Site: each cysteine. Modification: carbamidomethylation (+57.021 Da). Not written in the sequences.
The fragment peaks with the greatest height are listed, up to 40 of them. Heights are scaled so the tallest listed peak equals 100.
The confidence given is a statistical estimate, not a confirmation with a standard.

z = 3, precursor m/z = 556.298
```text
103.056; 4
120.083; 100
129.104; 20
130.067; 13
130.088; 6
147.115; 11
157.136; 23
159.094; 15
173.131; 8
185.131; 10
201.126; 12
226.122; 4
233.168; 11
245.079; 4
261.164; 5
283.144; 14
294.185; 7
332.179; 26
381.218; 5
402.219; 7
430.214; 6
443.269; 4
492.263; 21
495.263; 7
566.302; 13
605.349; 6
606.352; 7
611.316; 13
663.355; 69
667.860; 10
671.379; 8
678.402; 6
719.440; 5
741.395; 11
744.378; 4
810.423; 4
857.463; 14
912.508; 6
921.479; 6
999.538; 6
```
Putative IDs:
- LSNKLDWFPANFSK - 0.99
Molecular formula: C79H115N19O21
Calculated monoisotopic mass: 1665.8515 Da
Matched intensity: 66%
Cleavages seen: 9 of 13
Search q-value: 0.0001
Source protein: ABC transporter ATP-binding protein (RAK27_15620, A0AAW9K777)
Position in protein: 123-136
Species: Carnobacterium maltaromaticum
Fragment ions: 147.12 -> y1 +K, 381.22 -> y3 +FS, 495.26 -> y4 +N, 566.30 -> y5 +A, 663.36 -> y6 +P, 332.18 -> y6++, 810.42 -> y7 +F, 201.13 -> b2 +LS, 443.27 -> b4 +NK, 671.38 -> b6 +LD, 857.46 -> b7 +W, 129.10 -> y1-H2O, 130.09 -> y1-NH3, 667.86 -> y11-H2O++, 173.13 -> a2, 283.14 -> internal PAN, 430.21 -> internal FPAN, 120.08 -> immonium F, 159.09 -> immonium W

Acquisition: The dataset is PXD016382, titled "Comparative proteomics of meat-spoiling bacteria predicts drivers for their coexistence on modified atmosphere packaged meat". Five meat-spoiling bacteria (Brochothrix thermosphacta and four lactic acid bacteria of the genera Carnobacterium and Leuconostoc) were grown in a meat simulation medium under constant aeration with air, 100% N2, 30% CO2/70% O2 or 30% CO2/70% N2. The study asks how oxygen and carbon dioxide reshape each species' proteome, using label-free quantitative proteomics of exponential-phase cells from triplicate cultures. Sample details: material: bacterial cells; medium: meat simulation medium; time: exponential growth phase. Proteins were digested with trypsin. The instrument was Q Exactive HF-X, and the fragmentation method was HCD.